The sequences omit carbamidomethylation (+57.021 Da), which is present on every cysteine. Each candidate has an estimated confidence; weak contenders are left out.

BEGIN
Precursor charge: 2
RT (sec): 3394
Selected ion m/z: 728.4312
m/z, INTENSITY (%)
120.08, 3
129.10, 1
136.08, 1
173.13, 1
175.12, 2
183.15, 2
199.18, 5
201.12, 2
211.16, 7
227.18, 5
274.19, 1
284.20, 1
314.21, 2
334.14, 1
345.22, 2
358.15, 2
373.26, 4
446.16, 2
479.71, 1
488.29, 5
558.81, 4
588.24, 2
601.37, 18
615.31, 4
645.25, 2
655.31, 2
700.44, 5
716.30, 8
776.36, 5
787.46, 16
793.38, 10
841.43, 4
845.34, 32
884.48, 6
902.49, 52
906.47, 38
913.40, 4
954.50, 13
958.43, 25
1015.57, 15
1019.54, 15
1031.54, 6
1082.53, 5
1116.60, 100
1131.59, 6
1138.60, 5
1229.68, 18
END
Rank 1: IILPIIW[+31.9898]TEGIR
Match probability: 85%
Alternatives: none of these, 15%
Formula: C69H114N16O18
Mass error: -1.3 ppm
Bond coverage: 6 of 11
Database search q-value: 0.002
Measured neutral mass: 1454.848 Da
Ion assignments:
ion	m/z
y1	175.12
y3	345.22
y6	793.38
y7	906.47
y9	1116.60
y9^2	558.81
y10	1229.68
b2	227.18
y6-NH3	776.36
a2	199.18

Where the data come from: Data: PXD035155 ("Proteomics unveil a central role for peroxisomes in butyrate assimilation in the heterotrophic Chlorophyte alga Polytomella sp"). The specimen is from Polytomella sp. SAG 198.80. The sample: strain: SAG 198.80; material: cells; medium: HBP medium with butyrate (1 gC/L); time: exponential growth phase. The protein sample was treated with trypsin for digestion. The instrument was Q Exactive HF.